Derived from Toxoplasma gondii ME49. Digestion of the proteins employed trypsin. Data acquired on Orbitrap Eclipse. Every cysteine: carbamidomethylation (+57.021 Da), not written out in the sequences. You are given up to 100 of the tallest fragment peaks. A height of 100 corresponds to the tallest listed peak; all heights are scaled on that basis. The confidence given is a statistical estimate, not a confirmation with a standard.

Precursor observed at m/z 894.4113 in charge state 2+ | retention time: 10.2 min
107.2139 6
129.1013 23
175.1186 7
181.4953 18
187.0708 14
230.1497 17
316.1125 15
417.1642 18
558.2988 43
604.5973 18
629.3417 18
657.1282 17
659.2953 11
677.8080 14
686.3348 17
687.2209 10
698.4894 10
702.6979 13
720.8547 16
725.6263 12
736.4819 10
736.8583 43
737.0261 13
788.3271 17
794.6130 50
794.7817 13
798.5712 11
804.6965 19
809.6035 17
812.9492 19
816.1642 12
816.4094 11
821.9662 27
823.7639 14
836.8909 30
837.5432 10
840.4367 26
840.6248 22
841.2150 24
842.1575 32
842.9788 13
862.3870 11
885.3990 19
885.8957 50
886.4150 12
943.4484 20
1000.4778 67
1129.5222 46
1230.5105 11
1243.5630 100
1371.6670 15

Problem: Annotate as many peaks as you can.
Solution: 175.1186 (y1 +R), 558.2988 (y5), 629.3417 (y6 +A), 943.4484 (y10), 1000.4778 (y11 +G), 1129.5222 (y12 +E), 1243.5630 (y13 +N), 1371.6670 (y14 +K), 686.3348 (y14++), 736.8583 (y15++ +T), 836.8909 (y17++ +AE), 187.0708 (b2 +DA), 316.1125 (b3 +E), 417.1642 (b4 +T), 659.2953 (b6 +KN), 788.3271 (b7 +E), 1230.5105 (b13), 677.8080 (y14-NH3++), 885.3990 (precursor-H2O++), 885.8957 (precursor-NH3++), 230.1497 (TK internal)

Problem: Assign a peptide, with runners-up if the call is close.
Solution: {"DAETKNEGGGAEAPQASR": "99%"}